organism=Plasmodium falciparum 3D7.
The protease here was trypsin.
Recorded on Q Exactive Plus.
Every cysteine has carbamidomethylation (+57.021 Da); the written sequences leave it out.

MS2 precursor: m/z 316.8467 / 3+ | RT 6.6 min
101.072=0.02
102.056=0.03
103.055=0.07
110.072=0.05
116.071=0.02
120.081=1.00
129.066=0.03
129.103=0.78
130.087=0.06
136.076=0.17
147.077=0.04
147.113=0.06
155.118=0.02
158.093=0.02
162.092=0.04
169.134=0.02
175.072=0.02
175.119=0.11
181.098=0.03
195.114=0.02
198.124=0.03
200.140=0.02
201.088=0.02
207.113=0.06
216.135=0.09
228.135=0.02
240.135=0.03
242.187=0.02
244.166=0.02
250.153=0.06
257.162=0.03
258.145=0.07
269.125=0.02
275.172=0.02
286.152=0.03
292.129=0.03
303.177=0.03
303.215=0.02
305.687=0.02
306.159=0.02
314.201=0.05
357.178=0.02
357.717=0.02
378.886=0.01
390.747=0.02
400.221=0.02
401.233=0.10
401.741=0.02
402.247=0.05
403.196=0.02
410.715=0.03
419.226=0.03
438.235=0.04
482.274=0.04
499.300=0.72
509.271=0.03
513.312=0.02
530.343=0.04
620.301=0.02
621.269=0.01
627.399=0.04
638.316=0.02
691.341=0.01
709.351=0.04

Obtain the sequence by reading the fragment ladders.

The precursor appears at m/z 316.8467 with charge 3+; its neutral mass is 947.518 Da.

y ladder from the C-terminus, baseline water + proton = 19.018:
y1 175.119: +156.101 = R
y2 303.177: +128.058 = Q
y3 402.247: +99.070 = V
y4 499.300: +97.053 = P
y5 627.399: +128.099 = K
Between the last y ion and the whole peptide (MH+): 321.13 = a gap of unknown composition

Putting the steps together: <321.13>KPVQR. This is not a full sequence.

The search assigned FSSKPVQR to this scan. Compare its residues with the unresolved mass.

321.13 Da is FSS, whose residues add up to 321.132.
Its calculated mass is 947.519 Da, and the precursor gives 947.518.

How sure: 0.99
What each peak is:
- 101.072: Imm-Q
- 120.081: Imm-F
- 147.077: internal SS-CO
- 158.093: y1-NH3
- 175.072: internal SS
- 175.119: y1
- 198.124: internal SK-H2O
- 200.140: internal VQ-CO
- 207.113: a2
- 216.135: internal SK
- 228.135: internal VQ
- 250.153: y4²⁺
- 286.152: y2-NH3
- 303.177: y2
- 305.687: y5-NH3²⁺
- 314.201: y5²⁺
- 357.717: y6²⁺
- 400.221: internal SSKP
- 401.233: y7²⁺
- 402.247: y3
- 482.274: y4-NH3
- 499.300: y4
- 627.399: y5